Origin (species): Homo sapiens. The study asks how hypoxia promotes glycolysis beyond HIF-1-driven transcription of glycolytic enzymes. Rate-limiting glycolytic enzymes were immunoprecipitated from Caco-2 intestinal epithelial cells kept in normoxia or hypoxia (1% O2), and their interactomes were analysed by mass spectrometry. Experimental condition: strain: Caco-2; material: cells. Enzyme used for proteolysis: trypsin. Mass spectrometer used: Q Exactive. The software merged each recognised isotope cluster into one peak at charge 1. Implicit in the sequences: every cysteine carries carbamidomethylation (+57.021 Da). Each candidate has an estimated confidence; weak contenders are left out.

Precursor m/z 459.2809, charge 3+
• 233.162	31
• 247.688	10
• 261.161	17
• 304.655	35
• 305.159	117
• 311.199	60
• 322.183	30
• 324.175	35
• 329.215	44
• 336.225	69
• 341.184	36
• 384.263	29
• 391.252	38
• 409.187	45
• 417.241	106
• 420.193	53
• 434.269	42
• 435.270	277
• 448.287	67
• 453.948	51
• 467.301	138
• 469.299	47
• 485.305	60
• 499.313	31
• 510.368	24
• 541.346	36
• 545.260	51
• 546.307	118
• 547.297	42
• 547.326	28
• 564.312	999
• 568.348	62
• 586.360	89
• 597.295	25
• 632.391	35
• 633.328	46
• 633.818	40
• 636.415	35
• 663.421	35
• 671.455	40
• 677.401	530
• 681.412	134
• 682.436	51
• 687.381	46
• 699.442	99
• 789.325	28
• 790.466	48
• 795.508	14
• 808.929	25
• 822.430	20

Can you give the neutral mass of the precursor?
It is 1374.821 Da, since (m/z − 1.00728) × 3 gives that value.

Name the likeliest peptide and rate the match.
EKKVTILELFR
Confidence in the match: confident, 99%

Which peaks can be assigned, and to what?
322.18 = y_2, 435.27 = y_3, 564.31 = y_4, 677.40 = y_5, 485.31 = b_4, 586.36 = b_5, 699.44 = b_6, 305.16 = y_2-NH3, 546.31 = y_4-H2O, 547.30 = y_4-NH3, 467.30 = b_4-H2O, 568.35 = b_5-H2O, 795.51 = b_7-NH3, 261.16 = int LF, 329.22 = int KVT, 469.30 = int ILEL